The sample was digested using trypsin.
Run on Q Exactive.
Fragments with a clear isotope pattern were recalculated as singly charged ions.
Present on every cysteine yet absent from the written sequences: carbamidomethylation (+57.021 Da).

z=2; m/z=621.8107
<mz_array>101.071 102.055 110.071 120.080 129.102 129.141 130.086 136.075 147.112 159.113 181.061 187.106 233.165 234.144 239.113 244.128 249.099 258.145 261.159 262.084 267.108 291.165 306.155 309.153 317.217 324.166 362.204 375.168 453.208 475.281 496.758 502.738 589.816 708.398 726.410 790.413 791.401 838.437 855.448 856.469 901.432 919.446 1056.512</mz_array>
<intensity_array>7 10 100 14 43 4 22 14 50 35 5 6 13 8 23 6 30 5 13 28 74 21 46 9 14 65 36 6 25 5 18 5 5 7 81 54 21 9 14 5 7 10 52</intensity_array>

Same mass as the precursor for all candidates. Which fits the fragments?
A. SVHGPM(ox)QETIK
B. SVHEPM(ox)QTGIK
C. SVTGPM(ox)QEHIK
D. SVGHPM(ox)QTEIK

Answer: B, SVHEPM(ox)QTGIK.

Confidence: almost certain, 99%
Fragment annotation: {"immonium Q": 101.07, "immonium E": 102.06, "immonium H": 110.07, "y1-H2O": 129.10, "y1-NH3": 130.09, "y1": 147.11, "a2": 159.11, "b2": 187.11, "internal HE-CO": 239.11, "internal HE-H2O": 249.10, "internal HE": 267.11, "b3-H2O": 306.16, "y3": 317.22, "b3": 324.17, "b4": 453.21, "y7-CH4SO": 726.41, "y7": 790.41, "y8": 919.45, "y9": 1056.51}